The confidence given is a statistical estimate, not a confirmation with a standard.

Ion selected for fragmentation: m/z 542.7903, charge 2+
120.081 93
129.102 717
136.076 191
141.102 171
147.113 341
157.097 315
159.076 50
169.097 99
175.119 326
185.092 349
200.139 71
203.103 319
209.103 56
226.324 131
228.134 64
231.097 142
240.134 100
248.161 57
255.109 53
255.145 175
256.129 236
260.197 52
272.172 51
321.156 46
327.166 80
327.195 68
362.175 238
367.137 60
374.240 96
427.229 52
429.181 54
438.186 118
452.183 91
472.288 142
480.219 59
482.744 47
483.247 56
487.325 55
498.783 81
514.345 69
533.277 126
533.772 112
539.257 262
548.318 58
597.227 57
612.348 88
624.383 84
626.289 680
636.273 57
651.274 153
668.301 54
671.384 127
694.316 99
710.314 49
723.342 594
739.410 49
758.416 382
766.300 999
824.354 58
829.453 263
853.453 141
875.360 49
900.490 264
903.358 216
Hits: {"SPAASQAPVTR": "high, 99%"}
Modifications: none
Elemental formula: C45H77N15O16
Calculated monoisotopic mass: 1083.5673 Da
Matched intensity: 25%
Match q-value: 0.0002
Protein's organism: Rattus norvegicus
Stretches of unproven order: S1-P2, Q6-A7, P8-T10
Peak labels: 175.119: y_1 +R | 472.288: y_4 +PVT | 671.384: y_6 +QA | 758.416: y_7 +S | 829.453: y_8 +A | 900.490: y_9 +A | 185.092: b_2 +SP | 256.129: b_3 +A | 327.166: b_4 +A | 157.097: a_2 | 228.134: a_3 | 240.134: internal-PAA

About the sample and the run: The sample originates from Rattus norvegicus. Recorded for this sample: strain: Brown Norway; material: visual cortex; treatment: orchiectomy. The sample was digested using trypsin. Instrument | Orbitrap Exploris 480.